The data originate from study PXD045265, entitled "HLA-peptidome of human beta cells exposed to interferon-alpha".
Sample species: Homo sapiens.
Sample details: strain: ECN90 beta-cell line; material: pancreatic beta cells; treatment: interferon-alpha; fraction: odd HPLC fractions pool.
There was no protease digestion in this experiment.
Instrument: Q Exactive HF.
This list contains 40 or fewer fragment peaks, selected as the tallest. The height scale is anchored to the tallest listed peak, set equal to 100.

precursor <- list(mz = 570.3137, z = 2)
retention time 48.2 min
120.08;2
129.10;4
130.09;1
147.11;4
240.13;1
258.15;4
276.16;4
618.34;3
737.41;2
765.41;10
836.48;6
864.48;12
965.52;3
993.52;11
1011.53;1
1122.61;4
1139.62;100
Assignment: RIGFGSFVEK, 0.55; alternatively RLGFGSFVEK, 0.35
Precursor neutral mass: 1138.613 Da
Identified fragments for the first candidate: prec+ (1139.62); b8+ (864.48); b9+ (993.52); b7+ (765.41); a8+ (836.48); y1-H2O+ (129.10); y1+ (147.11); y2-H2O+ (258.15); y2+ (276.16); a9+ (965.52); b6+ (618.34); a7+ (737.41); imm F (120.08); y1-NH3+ (130.09)